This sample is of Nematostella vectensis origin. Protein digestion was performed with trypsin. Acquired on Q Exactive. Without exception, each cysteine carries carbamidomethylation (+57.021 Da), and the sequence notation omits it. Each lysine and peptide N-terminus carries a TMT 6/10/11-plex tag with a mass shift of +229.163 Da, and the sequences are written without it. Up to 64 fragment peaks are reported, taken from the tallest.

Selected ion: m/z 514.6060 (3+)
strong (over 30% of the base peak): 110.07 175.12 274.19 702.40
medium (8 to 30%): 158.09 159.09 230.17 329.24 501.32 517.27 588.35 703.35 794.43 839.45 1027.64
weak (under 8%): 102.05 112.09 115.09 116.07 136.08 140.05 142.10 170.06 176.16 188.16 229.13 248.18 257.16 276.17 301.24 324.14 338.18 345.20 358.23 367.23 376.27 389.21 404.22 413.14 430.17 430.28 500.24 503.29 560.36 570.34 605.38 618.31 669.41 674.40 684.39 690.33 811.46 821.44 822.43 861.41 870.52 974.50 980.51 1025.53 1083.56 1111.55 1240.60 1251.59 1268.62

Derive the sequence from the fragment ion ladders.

Precursor m/z 514.6060, charge 3+, neutral mass 1540.796 Da.

The y series goes from the C-terminus, and its starting value is water plus a proton (19.018):
y1 175.12: +156.10 = R
y2 274.19: +99.07 = V
y3 389.21: +115.02 = D
y4 517.27: +128.06 = Q
y5 703.35: +186.08 = W
Last y ion to whole peptide (MH+): 838.45 = a gap (residues unknown)

b fragments, read from the N-terminus, starting with one proton (1.007):
b1 329.24: +328.23 = V with the terminal +229.16
b2 430.28: +101.04 = T
b3 501.32: +71.04 = A
b4 588.35: +87.03 = S
b5 702.40: +114.05 = N
b6 839.45: +137.05 = H
b7 1025.53: +186.08 = W
b9 1268.62: +243.09 = possibly D + Q, or E + N, or G + W (order not shown)
Last b ion to MH+ minus water: 255.17 = possibly R + V (order not shown)

VTASNHWQDVR is the matched peptide, and its calculated mass is 1540.795 Da.

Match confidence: confident, 99%
Matched peaks:
imm(H): 110.07
imm(R-NH3): 112.09
y1-NH3: 158.09
imm(W): 159.09
y1: 175.12
tag ion: 230.17
y2-NH3: 257.16
y2: 274.19
a1: 301.24
internal HW: 324.14
b1: 329.24
y3: 389.21
internal WQD: 430.17
b2: 430.28
y4-NH3: 500.24
b3: 501.32
y4: 517.27
a4: 560.36
b4-H2O: 570.34
b4: 588.35
a5: 674.40
b5-H2O: 684.39
b5: 702.40
y5: 703.35
a6: 811.46
b6-H2O: 821.44
b6-NH3: 822.43
b6: 839.45
b7: 1025.53
b9-NH3: 1251.59
b9: 1268.62